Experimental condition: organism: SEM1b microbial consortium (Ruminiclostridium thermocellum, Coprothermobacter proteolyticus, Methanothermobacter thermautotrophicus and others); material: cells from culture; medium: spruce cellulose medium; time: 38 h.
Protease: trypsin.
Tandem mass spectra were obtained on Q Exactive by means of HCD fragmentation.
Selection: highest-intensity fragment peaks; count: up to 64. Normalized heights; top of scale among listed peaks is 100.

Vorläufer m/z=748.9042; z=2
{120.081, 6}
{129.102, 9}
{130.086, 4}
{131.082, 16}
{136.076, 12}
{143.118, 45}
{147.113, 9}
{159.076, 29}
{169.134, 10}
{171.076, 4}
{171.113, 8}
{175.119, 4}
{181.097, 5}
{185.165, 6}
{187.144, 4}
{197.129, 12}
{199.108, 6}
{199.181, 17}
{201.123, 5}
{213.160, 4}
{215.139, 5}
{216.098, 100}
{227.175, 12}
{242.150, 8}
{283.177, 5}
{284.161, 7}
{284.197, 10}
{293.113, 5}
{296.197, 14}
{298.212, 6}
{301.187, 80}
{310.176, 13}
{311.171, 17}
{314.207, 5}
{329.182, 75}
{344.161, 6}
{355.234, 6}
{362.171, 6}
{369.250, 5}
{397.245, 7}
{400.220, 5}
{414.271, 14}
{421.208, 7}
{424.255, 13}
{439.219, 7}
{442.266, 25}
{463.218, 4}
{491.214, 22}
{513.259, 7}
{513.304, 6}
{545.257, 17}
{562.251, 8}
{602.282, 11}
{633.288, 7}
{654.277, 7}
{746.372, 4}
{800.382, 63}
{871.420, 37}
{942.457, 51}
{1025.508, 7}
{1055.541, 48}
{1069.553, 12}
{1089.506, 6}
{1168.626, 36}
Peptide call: SAGIIIAAPTYEYK [near certain]
Monoisotopic mass: 1495.7922 Da; Error: +1.1 ppm; Intensity explained: 83%; Bonds covered: 11 of 13; Source protein: Flavorubredoxin (SAMN05660923_02885, A0A1H3EFA0); Species: Tepidimicrobium xylanilyticum; Neutral mass: 1495.794 Da
Interpreted peaks: y1 (147.113); y2 (310.176); y3 (439.219); y4 (602.282); y6 (800.382); y7 (871.420); y8 (942.457); y9 (1055.541); y10 (1168.626); b2 (159.076); b3 (216.098); b4 (329.182); b5 (442.266); y1-H2O (129.102); y1-NH3 (130.086); y3-H2O (421.208); y8-NH3++ (463.218); b4-H2O (311.171); b5-H2O (424.255); a2 (131.082); a4 (301.187); a5 (414.271); int GI-CO (143.118); int GI (171.113); int PT-H2O (181.097); int PT (199.108); int II-CO (199.181); int II (227.175); int AGI (242.150); int GII (284.197); int YE (293.113); int IIA (298.212); int PTY-H2O (344.161); int AGII (355.234); int PTY (362.171); int IIAA (369.250); int PTYE (491.214); int PTYEY (654.277); Imm-Y (136.076)